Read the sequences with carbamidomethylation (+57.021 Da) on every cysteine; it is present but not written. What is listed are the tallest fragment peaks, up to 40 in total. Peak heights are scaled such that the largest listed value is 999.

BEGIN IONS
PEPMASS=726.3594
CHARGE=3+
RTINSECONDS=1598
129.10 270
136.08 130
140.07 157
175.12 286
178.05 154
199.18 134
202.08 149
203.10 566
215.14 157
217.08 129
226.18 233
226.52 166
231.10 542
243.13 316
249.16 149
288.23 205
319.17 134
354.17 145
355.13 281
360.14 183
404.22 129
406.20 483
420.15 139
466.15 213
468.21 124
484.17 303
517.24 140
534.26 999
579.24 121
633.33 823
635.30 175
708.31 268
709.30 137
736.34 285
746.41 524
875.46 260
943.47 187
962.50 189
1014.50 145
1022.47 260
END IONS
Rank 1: unidentified
Measured neutral mass: 2176.056 Da

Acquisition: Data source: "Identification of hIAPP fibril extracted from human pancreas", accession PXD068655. The sample was taken from Homo sapiens. Digestion of the proteins employed trypsin. Acquisition: HCD on Q Exactive.